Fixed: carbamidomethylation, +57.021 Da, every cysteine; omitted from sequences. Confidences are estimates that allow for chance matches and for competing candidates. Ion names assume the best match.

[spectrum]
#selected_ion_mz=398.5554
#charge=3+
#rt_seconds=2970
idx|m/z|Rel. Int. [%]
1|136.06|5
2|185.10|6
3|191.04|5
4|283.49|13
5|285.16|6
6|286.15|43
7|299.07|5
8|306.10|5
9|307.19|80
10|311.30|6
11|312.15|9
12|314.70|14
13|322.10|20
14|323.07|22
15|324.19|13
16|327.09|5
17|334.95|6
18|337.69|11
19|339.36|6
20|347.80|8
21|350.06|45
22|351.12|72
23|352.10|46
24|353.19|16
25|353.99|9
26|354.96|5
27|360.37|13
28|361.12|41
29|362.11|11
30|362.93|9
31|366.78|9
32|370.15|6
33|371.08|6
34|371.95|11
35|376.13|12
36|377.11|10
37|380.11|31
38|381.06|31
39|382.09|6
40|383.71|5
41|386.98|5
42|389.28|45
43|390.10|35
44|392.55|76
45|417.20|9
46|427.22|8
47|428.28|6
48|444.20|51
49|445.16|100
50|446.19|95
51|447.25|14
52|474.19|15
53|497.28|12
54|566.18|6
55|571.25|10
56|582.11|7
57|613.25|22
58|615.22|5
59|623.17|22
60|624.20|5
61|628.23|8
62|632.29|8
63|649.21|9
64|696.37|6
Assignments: y3 361.12 | y4 474.19 | y5 571.25 | y5++ 286.15 | y6 628.23 | y6++ 314.70 | y9++ 497.28 | b5 566.18 | b5++ 283.49 | b6 623.17 | b6++ 312.15 | b8++ 417.20 | prec-H2O+++ 392.55 | y3 13C 362.11 | b6 13C 624.20
Proposed sequence: SLHLN(+0.98)GPIVDK
Match confidence: good, 85%
Formula: C53H88N14O17
Share of listed intensity explained: 23%
Backbone bonds with an ion: 5 of 10
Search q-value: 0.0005
Protein match: Thymidine phosphorylase (deoA, Q8XB35)
Protein positions: 74-84
Neutral mass: 1192.644 Da

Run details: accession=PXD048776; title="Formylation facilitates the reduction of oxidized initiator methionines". The sample under study is from Escherichia coli. Experimental condition: method: C18 nanoLC, Orbitrap Fusion Lumos, positive mode, DDA CID. Proteolysis: trypsin. The spectra were recorded with CID fragmentation. Fragments were measured at unit resolution, so match them within 0.5 m/z.